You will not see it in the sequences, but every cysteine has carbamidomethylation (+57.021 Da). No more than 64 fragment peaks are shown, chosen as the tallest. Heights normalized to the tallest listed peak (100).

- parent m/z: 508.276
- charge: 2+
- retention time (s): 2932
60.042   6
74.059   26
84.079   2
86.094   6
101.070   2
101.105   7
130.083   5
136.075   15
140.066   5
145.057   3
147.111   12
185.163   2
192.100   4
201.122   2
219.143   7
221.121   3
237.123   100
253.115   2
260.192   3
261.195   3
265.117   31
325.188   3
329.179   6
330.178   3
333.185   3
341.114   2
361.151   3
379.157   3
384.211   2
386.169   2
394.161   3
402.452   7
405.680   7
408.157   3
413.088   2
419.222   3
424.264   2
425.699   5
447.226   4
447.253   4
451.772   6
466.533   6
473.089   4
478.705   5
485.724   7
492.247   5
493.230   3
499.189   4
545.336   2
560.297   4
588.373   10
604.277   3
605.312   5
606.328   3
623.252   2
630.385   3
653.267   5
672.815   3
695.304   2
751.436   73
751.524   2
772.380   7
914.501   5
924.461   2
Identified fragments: 237.123 = a2, 751.436 = y6, 265.117 = b2, 74.059 = a1, 136.075 = immonium Y, 147.111 = y1, 588.373 = y5, 86.094 = immonium L/I, 329.179 = int TNL, 914.501 = y7, 492.247 = int YTNL, 260.192 = y2, 84.079 = immonium K-17
Interpretation: TYYTNLIK (near certain, 98%)
Formula: C48H74N10O14
Calculated mass: 1014.5386 Da
Backbone bonds with an ion: 5 of 7
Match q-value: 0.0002
Residues the ladder does not order: T4-L6

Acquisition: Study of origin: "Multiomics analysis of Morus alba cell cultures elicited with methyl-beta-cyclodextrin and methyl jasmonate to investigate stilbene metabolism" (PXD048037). Origin (species): Morus alba. Sample details: material: suspension culture cells; extract: total protein, phenol extraction, tryptic digest. Peptides were produced with trypsin as the protease. Spectra were acquired by CID fragmentation; the instrument was 6550 iFunnel Q-TOF LC/MS.